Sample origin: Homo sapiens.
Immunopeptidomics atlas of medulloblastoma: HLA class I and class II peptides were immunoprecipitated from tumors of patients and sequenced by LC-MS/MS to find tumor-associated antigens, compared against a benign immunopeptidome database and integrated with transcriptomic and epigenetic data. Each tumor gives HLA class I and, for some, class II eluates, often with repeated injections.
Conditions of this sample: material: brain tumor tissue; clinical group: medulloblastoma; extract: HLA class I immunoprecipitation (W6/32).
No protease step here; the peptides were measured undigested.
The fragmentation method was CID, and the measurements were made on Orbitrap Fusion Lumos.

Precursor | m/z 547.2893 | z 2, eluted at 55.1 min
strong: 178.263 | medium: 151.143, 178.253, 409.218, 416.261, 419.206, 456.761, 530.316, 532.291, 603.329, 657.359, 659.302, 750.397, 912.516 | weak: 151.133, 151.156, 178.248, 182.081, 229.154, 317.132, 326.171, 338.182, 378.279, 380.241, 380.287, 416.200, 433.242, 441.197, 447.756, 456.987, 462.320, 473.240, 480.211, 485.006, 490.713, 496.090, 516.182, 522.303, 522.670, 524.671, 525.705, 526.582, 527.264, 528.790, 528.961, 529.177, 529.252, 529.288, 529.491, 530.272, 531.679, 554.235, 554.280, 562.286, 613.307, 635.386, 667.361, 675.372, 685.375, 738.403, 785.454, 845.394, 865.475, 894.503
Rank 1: ETIFALPRM[Oxidation] (99%)
Modified residues: oxidation on M9
Formula: C49H80N12O14S
Error: +0.3 ppm
Matched intensity: 20%
Backbone bonds with an ion: 4 of 8
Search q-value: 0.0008
Observed mass: 1092.564 Da
Order taken from the database: E1-I3, P7-M9
Fragment matches:
ion	m/z
y3	419.206
y4	532.291
y5	603.329
y6	750.397
b5	562.286
b6	675.372
b3-H2O	326.171
b4-H2O	473.240
b6-H2O	657.359
TIFA internal	433.242